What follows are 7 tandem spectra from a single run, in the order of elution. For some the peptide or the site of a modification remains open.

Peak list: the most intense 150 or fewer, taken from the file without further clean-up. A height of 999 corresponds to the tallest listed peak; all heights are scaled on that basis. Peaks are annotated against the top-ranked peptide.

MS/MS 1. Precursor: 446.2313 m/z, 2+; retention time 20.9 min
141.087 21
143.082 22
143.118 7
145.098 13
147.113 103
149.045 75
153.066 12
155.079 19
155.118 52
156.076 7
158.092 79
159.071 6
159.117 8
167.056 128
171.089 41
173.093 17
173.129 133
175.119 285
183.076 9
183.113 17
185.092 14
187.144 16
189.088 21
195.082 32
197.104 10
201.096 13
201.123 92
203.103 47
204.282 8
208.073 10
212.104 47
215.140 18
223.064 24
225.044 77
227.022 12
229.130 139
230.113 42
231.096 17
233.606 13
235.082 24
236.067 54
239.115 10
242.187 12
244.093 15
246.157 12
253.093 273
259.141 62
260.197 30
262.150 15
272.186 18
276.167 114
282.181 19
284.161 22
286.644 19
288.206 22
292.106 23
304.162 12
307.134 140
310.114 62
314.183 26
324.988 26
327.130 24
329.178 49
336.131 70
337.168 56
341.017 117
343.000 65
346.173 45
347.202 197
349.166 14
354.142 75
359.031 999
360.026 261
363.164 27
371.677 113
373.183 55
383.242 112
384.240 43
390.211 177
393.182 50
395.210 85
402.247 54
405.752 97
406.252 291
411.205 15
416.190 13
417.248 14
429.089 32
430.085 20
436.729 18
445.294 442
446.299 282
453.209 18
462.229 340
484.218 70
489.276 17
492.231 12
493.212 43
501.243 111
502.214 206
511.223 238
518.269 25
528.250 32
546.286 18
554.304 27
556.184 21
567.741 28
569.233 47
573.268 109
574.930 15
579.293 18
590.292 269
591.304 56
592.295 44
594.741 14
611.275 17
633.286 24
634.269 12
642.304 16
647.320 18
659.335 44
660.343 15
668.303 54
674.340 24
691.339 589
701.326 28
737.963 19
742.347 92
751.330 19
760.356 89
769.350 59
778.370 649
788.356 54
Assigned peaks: 175.119 -> y1 +R, 276.167 -> y2 +T, 347.202 -> y3 +A, 462.229 -> y4 +D, 590.292 -> y5 +Q, 691.339 -> y6 +T, 346.173 -> y6^2, 778.370 -> y7 +S, 201.123 -> b2 +LS, 158.092 -> y1-NH3, 259.141 -> y2-NH3, 573.268 -> y5-NH3, 286.644 -> y5-H2O^2, 337.168 -> y6-H2O^2, 760.356 -> y7-H2O, 183.113 -> b2-H2O, 284.161 -> b3-H2O, 173.129 -> a2
Top candidate: LSTQDATR (confidence 99%)
Apparently also in the isolation window: DHTVSATHGDMDQNTR, charge 4, m/z 446.95; its peaks: 253.093 -> b2, 354.142 -> b3, 390.211 -> y3, 453.209 -> b4, 518.269 -> y4

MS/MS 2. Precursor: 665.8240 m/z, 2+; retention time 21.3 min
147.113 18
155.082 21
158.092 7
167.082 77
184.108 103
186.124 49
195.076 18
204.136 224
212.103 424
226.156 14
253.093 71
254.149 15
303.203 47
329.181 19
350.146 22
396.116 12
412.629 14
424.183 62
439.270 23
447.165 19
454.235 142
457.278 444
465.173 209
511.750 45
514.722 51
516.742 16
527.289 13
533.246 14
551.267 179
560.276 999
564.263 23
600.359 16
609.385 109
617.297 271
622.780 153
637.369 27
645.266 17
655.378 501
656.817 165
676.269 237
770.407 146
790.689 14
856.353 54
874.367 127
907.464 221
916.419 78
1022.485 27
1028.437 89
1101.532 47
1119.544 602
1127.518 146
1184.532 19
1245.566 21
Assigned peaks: -
Top candidate: unidentified

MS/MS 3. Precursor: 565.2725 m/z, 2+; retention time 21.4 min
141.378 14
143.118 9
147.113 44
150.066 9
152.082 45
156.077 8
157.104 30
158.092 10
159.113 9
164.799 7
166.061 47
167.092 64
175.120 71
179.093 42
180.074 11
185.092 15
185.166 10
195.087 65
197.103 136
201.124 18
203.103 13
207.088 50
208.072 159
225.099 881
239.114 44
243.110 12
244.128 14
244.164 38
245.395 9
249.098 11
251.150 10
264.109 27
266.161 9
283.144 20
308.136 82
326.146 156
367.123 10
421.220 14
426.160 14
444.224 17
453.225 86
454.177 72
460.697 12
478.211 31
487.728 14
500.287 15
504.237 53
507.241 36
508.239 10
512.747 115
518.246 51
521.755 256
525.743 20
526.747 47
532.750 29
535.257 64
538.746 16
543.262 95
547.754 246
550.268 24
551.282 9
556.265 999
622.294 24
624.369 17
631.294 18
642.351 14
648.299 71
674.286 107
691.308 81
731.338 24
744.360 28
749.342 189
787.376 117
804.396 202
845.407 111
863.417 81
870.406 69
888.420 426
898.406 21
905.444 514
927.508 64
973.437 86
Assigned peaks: -
Top candidate: no confident match

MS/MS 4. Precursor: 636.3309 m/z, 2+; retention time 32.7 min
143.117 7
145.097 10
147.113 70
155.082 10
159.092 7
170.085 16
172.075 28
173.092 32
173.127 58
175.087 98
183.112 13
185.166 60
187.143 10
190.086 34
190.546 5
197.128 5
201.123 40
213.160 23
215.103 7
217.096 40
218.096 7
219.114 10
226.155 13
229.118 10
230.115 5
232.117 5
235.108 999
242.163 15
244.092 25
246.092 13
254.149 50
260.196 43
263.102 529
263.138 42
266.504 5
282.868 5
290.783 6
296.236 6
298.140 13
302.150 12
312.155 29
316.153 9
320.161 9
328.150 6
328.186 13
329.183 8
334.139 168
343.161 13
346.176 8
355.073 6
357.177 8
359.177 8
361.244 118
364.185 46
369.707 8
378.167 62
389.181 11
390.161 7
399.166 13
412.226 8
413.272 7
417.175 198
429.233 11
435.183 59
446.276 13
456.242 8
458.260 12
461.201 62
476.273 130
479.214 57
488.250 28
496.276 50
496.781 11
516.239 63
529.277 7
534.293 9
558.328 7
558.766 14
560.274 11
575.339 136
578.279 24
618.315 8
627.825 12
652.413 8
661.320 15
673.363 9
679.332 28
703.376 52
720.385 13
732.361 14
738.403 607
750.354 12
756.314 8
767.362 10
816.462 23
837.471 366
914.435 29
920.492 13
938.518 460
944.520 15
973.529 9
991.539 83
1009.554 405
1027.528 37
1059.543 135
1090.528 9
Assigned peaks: -
Top candidate: no reliable match

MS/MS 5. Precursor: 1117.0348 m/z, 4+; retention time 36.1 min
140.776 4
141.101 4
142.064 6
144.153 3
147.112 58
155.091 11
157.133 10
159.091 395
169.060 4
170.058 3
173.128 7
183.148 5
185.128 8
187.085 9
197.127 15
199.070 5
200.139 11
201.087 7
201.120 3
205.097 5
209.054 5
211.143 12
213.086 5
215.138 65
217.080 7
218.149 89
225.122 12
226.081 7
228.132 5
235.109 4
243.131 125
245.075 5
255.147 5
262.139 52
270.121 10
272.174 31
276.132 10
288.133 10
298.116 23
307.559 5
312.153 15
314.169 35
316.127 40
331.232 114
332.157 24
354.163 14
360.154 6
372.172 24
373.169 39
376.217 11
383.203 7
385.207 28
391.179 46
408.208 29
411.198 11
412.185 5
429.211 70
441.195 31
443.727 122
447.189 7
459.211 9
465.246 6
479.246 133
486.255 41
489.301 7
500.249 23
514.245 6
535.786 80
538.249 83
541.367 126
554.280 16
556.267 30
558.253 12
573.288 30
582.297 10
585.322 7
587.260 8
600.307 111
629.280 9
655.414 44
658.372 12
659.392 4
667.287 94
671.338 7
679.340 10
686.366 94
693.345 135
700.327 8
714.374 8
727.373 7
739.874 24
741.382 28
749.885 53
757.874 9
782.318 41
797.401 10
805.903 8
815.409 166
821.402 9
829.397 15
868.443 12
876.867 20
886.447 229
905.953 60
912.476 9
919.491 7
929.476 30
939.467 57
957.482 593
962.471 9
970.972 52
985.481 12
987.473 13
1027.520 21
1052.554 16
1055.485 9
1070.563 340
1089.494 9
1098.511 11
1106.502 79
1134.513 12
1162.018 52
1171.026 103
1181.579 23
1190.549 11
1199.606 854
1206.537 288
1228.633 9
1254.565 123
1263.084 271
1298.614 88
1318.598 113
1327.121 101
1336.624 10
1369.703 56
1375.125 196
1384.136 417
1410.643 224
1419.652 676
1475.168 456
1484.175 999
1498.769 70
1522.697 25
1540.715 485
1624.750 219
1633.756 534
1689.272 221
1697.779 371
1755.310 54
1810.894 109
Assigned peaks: -
Top candidate: no peptide assigned

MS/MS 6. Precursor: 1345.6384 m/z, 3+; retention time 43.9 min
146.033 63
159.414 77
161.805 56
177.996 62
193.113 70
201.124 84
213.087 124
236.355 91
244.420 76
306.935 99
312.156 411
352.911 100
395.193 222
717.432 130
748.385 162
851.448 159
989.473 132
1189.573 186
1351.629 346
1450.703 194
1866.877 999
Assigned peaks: -
Top candidate: unassigned

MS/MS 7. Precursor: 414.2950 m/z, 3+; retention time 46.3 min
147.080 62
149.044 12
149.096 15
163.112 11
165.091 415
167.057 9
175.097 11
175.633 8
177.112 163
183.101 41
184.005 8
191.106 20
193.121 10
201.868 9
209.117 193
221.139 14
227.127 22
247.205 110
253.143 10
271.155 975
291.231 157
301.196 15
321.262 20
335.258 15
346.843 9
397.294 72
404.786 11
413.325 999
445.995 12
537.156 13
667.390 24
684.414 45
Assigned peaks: -
Top candidate: not identified

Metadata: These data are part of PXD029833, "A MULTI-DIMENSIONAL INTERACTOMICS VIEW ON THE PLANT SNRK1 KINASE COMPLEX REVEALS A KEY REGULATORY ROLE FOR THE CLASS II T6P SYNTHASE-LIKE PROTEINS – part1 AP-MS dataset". The analysed material came from Arabidopsis thaliana. Protein digestion was performed with trypsin.